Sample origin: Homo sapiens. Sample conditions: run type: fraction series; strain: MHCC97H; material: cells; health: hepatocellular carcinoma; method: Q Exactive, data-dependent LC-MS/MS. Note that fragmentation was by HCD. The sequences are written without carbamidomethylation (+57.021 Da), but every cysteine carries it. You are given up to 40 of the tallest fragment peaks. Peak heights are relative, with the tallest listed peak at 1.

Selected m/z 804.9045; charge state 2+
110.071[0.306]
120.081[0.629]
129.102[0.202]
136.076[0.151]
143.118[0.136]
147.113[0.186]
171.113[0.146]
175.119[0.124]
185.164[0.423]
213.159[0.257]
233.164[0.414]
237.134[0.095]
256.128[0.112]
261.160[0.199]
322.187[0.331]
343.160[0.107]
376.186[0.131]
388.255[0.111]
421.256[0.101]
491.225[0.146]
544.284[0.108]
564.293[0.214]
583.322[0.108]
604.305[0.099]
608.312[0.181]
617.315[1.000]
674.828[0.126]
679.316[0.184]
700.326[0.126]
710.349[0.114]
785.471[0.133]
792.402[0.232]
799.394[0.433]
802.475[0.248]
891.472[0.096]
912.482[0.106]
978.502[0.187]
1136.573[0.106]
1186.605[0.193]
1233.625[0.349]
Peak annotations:
- 147.113: y1
- 564.293: y4
- 679.316: y5
- 792.402: y6
- 891.472: y7
- 978.502: y8
- 1136.573: y10
- 1233.625: y11
- 617.315: y11++
- 674.828: y12++
- 261.160: b2
- 376.186: b3
- 129.102: y1-H2O
- 608.312: y11-H2O++
- 700.326: b7-H2O
- 799.394: b8-H2O
- 912.482: b9-H2O
- 233.164: a2
- 185.164: internal VL-CO
- 213.159: internal VL
- 256.128: internal PGT
- 343.160: internal PGTS
- 120.081: imm F
Proposed peptide: FLDPGTSVLDTCRK
Estimated confidence: almost certain
Other contenders: none found
PTMs: only the fixed ones | Error: -2.0 ppm | Explained intensity: 69% | Organism: Homo sapiens | Measured neutral mass: 1607.794 Da | Order not fixed by the main ion series: F1-L2, G5-T6, T11-R13